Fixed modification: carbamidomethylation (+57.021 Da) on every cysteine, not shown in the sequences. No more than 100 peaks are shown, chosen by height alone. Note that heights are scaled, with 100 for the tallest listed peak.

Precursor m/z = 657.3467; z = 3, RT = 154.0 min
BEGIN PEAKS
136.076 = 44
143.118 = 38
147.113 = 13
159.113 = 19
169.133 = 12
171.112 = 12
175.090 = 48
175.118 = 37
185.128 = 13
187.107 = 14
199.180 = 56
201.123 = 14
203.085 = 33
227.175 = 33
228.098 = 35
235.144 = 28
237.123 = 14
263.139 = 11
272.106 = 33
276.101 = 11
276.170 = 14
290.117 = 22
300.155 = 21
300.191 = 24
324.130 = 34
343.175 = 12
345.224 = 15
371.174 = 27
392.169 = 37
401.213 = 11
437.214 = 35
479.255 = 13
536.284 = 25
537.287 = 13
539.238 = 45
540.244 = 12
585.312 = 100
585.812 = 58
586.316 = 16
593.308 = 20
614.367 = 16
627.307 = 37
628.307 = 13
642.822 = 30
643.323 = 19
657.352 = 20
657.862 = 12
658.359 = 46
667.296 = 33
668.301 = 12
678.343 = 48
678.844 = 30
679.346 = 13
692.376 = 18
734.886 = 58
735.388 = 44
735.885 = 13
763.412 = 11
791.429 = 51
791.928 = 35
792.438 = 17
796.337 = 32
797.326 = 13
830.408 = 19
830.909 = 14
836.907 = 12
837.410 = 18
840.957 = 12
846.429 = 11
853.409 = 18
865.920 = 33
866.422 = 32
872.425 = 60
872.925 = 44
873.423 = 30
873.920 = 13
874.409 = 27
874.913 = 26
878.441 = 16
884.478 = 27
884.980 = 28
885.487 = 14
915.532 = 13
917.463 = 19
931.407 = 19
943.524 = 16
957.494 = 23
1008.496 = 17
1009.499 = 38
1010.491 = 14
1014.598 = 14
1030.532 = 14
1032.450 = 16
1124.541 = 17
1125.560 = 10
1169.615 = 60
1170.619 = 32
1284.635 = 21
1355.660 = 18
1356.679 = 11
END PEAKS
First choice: AMSVILADPETLDRPVDK - high, 99%
PTMs: none | Elemental formula: C85H144N22O29S | Monoisotopic mass: 1969.0190 Da | Mass error: -0.4 ppm | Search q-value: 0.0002 | Order taken from the database: A1-M2, P9-E10, T11-D13, R14-D17
Interpreted peaks: y10++ (585.312), y10 (1169.615), y13++ (734.886), y10++ iso1 (585.812), y14++ (791.429), a2 (175.090), y12++ (678.343), y13++ iso1 (735.388), b10-H2O (1009.499), y14++ iso1 (791.928), b2 (203.085), b3-H2O (272.106), y10 iso1 (1170.619), y12++ iso1 (678.844), y11++ (642.822), y16++ iso1 (884.980), y16++ (884.478), b4-H2O (371.174), internal SVI (300.191), b3 (290.117), y11 (1284.635), internal LAD (300.155), y11++ iso1 (643.323), y10++ iso2 (586.316), y5 (614.367), y8 (943.524), y16++ iso2 (885.487), y1 (147.113), y12++ iso2 (679.346), y13++ iso2 (735.885), y15++ (840.957), b16-NH3++ (846.429)

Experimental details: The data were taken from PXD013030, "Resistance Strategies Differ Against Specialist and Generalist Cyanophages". Proteolytic enzyme: trypsin. Spectra were acquired by HCD fragmentation; the instrument was Q Exactive.